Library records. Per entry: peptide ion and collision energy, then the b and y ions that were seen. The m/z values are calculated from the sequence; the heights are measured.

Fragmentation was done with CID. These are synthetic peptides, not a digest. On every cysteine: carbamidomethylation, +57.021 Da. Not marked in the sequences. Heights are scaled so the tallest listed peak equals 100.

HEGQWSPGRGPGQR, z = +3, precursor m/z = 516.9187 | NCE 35
152.092=1 = y2++
175.119=1 = y1
229.130=1 = y4++
267.109=13 = b2
303.178=1 = y2
319.638=1 = b5++
324.130=1 = b3
335.691=1 = y6++
360.199=1 = y3
363.154=1 = b6++
364.202=1 = y7++
411.680=1 = b7++
412.728=3 = y8++
440.191=1 = b8++
452.189=4 = b4
456.244=4 = y9++
457.252=3 = y4
514.273=1 = y5
546.752=1 = b10++
549.284=8 = y10++
595.279=1 = b11++
613.313=3 = y11++
638.268=1 = b5
641.824=100 = y12++
670.374=1 = y6
687.819=5 = b13++
706.345=61 = y13++
725.300=2 = b6
727.396=1 = y7
822.353=1 = b7
824.449=1 = y8
879.374=1 = b8
911.481=1 = y9
1035.475=1 = b9
1092.497=1 = b10
1097.560=1 = y10
1246.571=1 = b12

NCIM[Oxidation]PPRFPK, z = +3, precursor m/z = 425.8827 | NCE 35
147.113=2 = y1
196.121=1 = y3++
244.166=2 = y2
274.171=1 = y4++
275.081=26 = b2
371.224=26 = y6++
388.165=26 = b3
391.234=5 = y3
443.207=1 = b7++
444.742=47 = y7++
501.284=100 = y8++
516.741=2 = b8++
535.200=1 = b4
547.335=1 = y4
565.268=3 = b9++
581.299=19 = y9++
632.253=1 = b5
644.388=1 = y5
729.306=1 = b6
741.441=5 = y6
885.407=1 = b7
1001.560=1 = y8
1032.475=1 = b8
1129.528=1 = b9

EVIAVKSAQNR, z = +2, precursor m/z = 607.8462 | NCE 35
175.119=1 = y1
229.118=13 = b2
288.148=1 = y5++
289.162=2 = y2
320.705=1 = b6++
342.202=13 = b3
352.196=7 = y6++
364.221=1 = b7++
401.730=7 = y7++
413.239=28 = b4
417.220=7 = y3
437.249=22 = y8++
463.769=1 = b9++
488.258=19 = y4
493.791=64 = y9++
512.308=11 = b5
520.790=1 = b10++
543.325=14 = y10++
575.290=98 = y5
640.403=1 = b6
703.385=100 = y6
727.435=4 = b7
798.472=1 = b8
802.453=44 = y7
873.490=35 = y8
926.531=1 = b9
986.574=8 = y9
1040.573=1 = b10

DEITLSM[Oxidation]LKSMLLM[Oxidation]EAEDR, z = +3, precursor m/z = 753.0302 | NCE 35
245.077=18 = b2
290.146=13 = y2
310.138=5 = y5++
358.161=14 = b3
383.655=13 = y6++
419.188=33 = y3
440.197=27 = y7++
459.209=21 = b4
490.226=48 = y4
496.740=19 = y8++
524.273=12 = b9++
562.260=7 = y9++
567.789=19 = b10++
572.293=14 = b5
605.776=18 = y10++
619.268=59 = y5
633.309=22 = b11++
659.325=17 = b6
669.823=21 = y11++
689.851=79 = b12++
726.365=67 = y12++
746.393=7 = b13++
766.304=84 = y6
799.883=18 = y13++
806.360=8 = b7
819.911=100 = b14++
843.399=99 = y14++
879.388=54 = y7
884.432=56 = b15++
899.941=33 = y15++
919.951=60 = b16++
950.465=94 = y16++
984.472=43 = b17++
992.472=31 = y8
1007.007=92 = y17++
1041.986=23 = b18++
1047.539=9 = b9
1071.528=6 = y18++
1123.512=3 = y9
1134.571=18 = b10
1210.544=12 = y10
1265.612=12 = b11
1338.639=1 = y11
1378.696=17 = b12
1451.723=1 = y12
1491.780=8 = b13
1767.858=1 = b15

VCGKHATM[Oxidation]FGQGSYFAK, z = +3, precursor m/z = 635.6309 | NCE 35
183.113=1 = y3++
218.150=2 = y2
223.115=1 = b4++
260.106=9 = b2
308.160=1 = y5++
317.128=2 = b3
327.163=2 = b6++
365.218=4 = y3
377.687=4 = b7++
400.701=3 = y7++
429.211=2 = y8++
445.223=3 = b4
451.205=9 = b8++
502.745=8 = y9++
524.739=18 = b9++
528.282=8 = y4
553.250=16 = b10++
576.263=14 = y10++
582.282=16 = b5
615.314=40 = y5
617.279=99 = b11++
626.787=70 = y11++
653.319=8 = b6
662.306=3 = y12++
672.335=32 = y6
689.306=5 = b13++
730.835=13 = y13++
754.366=9 = b7
770.837=6 = b14++
794.882=6 = y14++
800.394=13 = y7
823.393=100 = y15++
844.371=13 = b15++
857.415=31 = y8
879.890=22 = b16++
901.402=4 = b8
903.409=33 = y16++
1004.484=21 = y9
1048.470=2 = b9
1105.492=2 = b10
1151.519=2 = y10
1233.550=1 = b11
1252.567=2 = y11
1290.572=1 = b12
1323.604=1 = y12
1377.604=1 = b13
1540.667=1 = b14

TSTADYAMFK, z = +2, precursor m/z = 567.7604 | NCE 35
189.087=16 = b2
290.135=3 = b3
294.181=18 = y2
330.165=2 = y5++
361.172=7 = b4
425.222=16 = y3
473.721=35 = y8++
476.199=11 = b5
496.259=11 = y4
517.237=5 = y9++
639.262=3 = b6
659.322=21 = y5
710.299=6 = b7
774.349=36 = y6
841.340=9 = b8
845.386=41 = y7
946.434=100 = y8
988.408=11 = b9
1033.466=3 = y9

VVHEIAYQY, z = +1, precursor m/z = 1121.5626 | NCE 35
336.203=3 = b3
465.246=16 = b4
473.203=1 = y3
544.240=1 = y4
578.330=29 = b5
649.367=58 = b6
657.324=2 = y5
786.367=1 = y6
812.430=85 = b7
923.426=21 = y7
940.489=100 = b8
1022.494=1 = y8

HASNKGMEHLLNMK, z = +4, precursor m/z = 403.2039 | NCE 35
147.113=8 = y1
180.096=1 = b5+++
199.103=9 = b6+++
209.103=19 = b2
252.479=3 = y6+++
253.144=2 = y4++
269.640=6 = b5++
278.153=8 = y2
295.493=5 = y7+++
296.135=6 = b3
298.151=4 = b6++
309.686=26 = y5++
331.484=25 = b9+++
339.174=4 = y8+++
358.181=7 = y9+++
363.671=8 = b7++
369.178=15 = b10+++
378.215=13 = y6++
392.196=42 = y3
410.178=8 = b4
428.193=11 = b8++
438.893=4 = y11+++
442.737=13 = y7++
444.887=32 = b12+++
467.904=10 = y12+++
488.568=34 = b13+++
491.583=31 = y13+++
496.722=100 = b9++
505.280=56 = y4
508.257=15 = y8++
536.768=96 = y9++
538.273=25 = b5
553.264=14 = b10++
595.295=2 = b6
600.815=3 = y10++
618.364=22 = y5
657.836=2 = y11++
666.828=21 = b12++
701.352=1 = y12++
726.335=1 = b7
732.348=1 = b13++
755.423=3 = y6
855.378=2 = b8
884.466=1 = y7

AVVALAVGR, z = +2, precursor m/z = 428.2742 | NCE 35
171.113=38 = b2
175.119=4 = y1
232.140=36 = y2
258.169=1 = y5++
270.181=34 = b3
293.687=1 = y6++
331.209=55 = y3
341.218=42 = b4
343.221=55 = y7++
392.756=1 = y8++
402.246=100 = y4
454.302=64 = b5
515.330=59 = y5
525.340=53 = b6
586.367=64 = y6
624.408=32 = b7
681.429=5 = b8
685.436=92 = y7
784.504=1 = y8

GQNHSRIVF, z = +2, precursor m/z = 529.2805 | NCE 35
166.086=1 = y1
186.087=2 = b2
219.098=1 = b4++
265.155=3 = y2
300.130=1 = b3
311.190=1 = y5++
340.665=12 = b6++
378.239=1 = y3
379.719=3 = y6++
397.207=32 = b7++
436.741=13 = y7++
437.189=13 = b4
446.741=100 = b8++
500.770=1 = y8++
524.221=1 = b5
534.340=1 = y4
621.372=10 = y5
680.322=4 = b6
758.431=6 = y6
793.406=7 = b7
872.474=5 = y7
892.475=2 = b8